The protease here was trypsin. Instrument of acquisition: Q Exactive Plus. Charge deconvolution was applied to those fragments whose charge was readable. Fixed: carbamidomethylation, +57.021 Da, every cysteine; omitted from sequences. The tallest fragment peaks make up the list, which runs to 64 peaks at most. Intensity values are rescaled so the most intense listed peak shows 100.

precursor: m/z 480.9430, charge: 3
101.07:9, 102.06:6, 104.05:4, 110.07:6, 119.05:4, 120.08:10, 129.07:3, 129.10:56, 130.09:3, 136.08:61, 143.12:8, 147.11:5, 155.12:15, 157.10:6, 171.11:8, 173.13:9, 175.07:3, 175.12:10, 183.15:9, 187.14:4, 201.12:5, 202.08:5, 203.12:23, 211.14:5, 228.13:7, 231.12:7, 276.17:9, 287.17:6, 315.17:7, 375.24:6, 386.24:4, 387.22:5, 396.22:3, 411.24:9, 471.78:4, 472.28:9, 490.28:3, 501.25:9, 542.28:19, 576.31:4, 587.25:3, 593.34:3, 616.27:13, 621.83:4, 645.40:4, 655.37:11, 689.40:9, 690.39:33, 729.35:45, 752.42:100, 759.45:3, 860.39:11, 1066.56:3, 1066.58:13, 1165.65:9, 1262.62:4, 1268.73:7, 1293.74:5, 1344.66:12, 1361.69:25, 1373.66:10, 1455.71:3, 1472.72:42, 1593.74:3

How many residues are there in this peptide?
13 residues in total.

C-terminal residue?
That is arginine (R).

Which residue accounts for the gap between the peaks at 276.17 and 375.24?
That is a gap of 99.07, so it matches valine (V) (residue mass 99.07).

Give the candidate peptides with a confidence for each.
FKVSGGLPLMHVR - 99%

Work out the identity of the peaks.
104.05	imm. M
110.07	imm. H
120.08	imm. F
175.12	y1
202.08	internal SGG
228.13	internal GGL
276.17	b2
315.17	internal SGGL
375.24	b3
411.24	y3
490.28	y9²⁺
542.28	y4
576.31	b6
655.37	y5
689.40	b7
752.42	y6
1066.58	y10
1165.65	y11
1293.74	y12

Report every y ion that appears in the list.
y1, y3, y4, y5, y6, y9, y10, y11 and y12.

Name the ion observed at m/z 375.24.
You are looking at b3 at m/z 375.24, which corresponds to the first 3 residues (FKV), charge 1+.

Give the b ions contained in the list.
b2, b3, b6 and b7.

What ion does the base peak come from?
That peak, m/z 752.42, is y6: the last 6 residues (PLMHVR), charge 1+.